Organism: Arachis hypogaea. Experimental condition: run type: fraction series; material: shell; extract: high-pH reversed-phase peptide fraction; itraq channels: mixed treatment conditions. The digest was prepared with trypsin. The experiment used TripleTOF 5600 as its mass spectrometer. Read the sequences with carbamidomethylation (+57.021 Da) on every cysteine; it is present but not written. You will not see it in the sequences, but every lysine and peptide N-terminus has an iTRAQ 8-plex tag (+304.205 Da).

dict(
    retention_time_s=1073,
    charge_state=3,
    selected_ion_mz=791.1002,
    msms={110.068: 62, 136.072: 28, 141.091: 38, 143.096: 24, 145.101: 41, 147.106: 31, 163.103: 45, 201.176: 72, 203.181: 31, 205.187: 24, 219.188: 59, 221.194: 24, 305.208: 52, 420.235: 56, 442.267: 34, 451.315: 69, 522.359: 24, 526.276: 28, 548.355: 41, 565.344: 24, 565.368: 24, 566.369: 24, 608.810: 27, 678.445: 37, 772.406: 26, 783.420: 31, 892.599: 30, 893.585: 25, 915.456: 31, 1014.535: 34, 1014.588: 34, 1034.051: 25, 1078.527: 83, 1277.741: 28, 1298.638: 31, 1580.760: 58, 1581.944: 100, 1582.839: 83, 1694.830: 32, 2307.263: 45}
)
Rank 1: HM[Oxidation]EGFGVHTYTLLNK
Confidence: 90%
Other contenders: none in contention
Mods: oxidation on M2 | Calculated monoisotopic mass: 2370.2616 Da | Explained intensity: 25% | Backbone bonds with an ion: 6 of 14 | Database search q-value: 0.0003 | Source protein: Catalase (Ahy_A08g037744, A0A445BRP0) | Protein positions: 201-215 | Taxon: Arachis hypogaea | Order not shown by the fragments: M2-V7, H8-T11
Interpreted peaks:
b1: 442.267
y1: 451.315
y2: 565.368
y3: 678.445
b6-CH4SO: 915.456
b7-CH4SO: 1014.535
b7: 1078.527
b9-H2O: 1298.638
b11: 1580.760